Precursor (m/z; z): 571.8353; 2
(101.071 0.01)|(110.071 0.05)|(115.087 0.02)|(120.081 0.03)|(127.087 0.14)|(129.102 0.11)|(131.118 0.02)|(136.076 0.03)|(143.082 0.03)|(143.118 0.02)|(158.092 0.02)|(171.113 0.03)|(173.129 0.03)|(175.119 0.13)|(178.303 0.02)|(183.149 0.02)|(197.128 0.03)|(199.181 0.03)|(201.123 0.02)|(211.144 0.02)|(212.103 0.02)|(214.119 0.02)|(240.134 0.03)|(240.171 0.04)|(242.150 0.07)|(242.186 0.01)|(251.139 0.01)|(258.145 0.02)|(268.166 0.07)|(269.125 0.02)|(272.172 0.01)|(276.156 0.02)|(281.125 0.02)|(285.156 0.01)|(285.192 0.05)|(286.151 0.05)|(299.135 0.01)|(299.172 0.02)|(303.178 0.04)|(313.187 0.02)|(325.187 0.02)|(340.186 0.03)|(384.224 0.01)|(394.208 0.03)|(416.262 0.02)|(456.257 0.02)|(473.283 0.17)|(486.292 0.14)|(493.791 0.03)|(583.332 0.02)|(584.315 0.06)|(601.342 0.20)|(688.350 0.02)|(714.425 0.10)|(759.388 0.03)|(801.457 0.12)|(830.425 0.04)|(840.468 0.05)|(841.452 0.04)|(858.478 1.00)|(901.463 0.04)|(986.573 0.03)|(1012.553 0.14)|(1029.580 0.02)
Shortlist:
  LK[+43.0058]GSIQGIQR 80%
  [+43.0058]-LKGSIQGIQR 10%
Fragment ions, assuming the first: 101.071 -> imm Q; 143.118 -> internal GI-CO; 158.092 -> y(1)-NH3; 171.113 -> internal GI; 173.129 -> internal SI-CO; 175.119 -> y(1); 201.123 -> internal SI; 240.134 -> internal GSI-H2O; 242.150 -> internal IQ; 258.145 -> internal GSI; 268.166 -> b(2)-NH3; 285.192 -> b(2); 286.151 -> y(2)-NH3; 299.172 -> internal IQG; 303.178 -> y(2); 325.187 -> b(3)-NH3; 416.262 -> y(3); 456.257 -> y(4)-NH3; 473.283 -> y(4); 584.315 -> y(5)-NH3; 601.342 -> y(5); 714.425 -> y(6); 801.457 -> y(7); 840.468 -> y(8)-H2O; 841.452 -> y(8)-NH3; 858.478 -> y(8); 1012.553 -> y(9)-NH3; 1029.580 -> y(9)

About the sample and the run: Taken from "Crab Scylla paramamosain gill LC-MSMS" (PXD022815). The sample was obtained from Scylla paramamosain. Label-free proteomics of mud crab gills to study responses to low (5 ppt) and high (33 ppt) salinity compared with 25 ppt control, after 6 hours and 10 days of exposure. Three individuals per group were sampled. Enzyme used for proteolysis: trypsin. These are HCD spectra acquired on Orbitrap Fusion Lumos.